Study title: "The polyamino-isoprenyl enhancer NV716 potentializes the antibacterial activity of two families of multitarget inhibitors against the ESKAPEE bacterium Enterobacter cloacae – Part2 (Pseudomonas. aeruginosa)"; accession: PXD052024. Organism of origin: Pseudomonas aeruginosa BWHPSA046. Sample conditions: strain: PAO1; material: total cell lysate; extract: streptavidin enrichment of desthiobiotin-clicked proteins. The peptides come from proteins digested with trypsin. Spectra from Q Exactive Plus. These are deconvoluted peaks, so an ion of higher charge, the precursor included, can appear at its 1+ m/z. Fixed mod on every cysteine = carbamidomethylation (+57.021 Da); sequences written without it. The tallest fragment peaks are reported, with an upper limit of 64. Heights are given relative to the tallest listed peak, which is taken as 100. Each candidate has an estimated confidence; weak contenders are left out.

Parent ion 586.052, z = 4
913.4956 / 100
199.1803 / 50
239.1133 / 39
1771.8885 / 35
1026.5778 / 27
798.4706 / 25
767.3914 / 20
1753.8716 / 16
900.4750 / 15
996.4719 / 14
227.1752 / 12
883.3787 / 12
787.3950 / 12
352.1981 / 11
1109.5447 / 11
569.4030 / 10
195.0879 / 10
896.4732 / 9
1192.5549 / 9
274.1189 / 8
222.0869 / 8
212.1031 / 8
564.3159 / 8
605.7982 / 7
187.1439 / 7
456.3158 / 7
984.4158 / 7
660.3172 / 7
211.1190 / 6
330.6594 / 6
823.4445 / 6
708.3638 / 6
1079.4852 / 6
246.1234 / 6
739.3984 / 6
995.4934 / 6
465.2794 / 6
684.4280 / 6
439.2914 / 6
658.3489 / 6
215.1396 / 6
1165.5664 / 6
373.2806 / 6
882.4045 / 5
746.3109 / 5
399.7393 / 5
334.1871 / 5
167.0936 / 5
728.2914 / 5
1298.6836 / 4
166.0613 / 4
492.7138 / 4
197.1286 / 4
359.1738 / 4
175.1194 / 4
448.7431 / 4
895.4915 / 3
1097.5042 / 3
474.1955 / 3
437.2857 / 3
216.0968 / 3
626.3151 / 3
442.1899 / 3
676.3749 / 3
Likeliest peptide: no confident match